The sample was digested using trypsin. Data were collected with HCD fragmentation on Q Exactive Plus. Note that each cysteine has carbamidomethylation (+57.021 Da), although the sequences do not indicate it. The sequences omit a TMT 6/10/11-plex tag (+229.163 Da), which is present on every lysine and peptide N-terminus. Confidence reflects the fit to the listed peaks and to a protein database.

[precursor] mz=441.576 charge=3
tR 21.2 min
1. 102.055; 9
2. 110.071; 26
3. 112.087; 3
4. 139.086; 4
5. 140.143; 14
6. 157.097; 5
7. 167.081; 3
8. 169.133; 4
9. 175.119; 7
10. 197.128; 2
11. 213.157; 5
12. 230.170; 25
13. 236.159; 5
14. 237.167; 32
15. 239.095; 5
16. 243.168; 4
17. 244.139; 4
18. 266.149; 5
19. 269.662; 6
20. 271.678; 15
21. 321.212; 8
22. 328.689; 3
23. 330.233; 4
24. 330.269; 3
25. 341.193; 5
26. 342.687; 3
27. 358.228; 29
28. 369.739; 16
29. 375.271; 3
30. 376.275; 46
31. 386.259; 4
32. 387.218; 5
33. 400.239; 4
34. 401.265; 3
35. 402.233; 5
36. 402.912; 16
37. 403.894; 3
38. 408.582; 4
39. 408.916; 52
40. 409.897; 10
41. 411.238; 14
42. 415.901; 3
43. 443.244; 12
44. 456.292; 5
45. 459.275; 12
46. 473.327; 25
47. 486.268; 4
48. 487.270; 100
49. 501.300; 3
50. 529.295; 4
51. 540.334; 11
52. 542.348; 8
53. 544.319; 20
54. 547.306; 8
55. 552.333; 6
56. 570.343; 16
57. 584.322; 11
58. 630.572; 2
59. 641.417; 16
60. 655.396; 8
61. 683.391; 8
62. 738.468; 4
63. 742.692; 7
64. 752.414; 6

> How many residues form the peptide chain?
Peptide length = 7 residues.

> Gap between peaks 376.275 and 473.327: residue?
The step is 97.052; proline (P) has residue mass 97.053 and matches it.

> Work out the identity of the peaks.
487.270 = b2+; 408.916 = parent-H3PO4+++; 376.275 = y1+; 237.167 = y2++; 358.228 = b1+; 230.170 = tag ion; 473.327 = y2+; 369.739 = y5-H3PO4++; 641.417 = y4-H3PO4+; 271.678 = y3-H3PO4++; 459.275 = a2+; 584.322 = b3+; 102.055 = immonium E; 683.391 = b4+; 542.348 = y3-H3PO4+; 655.396 = a4+; 321.212 = y4-H3PO4++; 752.414 = b5-H3PO4+; 330.233 = a1+; 169.133 = int. PV-CO; 738.468 = y5-H3PO4+; 197.128 = int. PV

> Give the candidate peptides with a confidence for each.
QEPVS[Phospho]PK
Reliability: 99%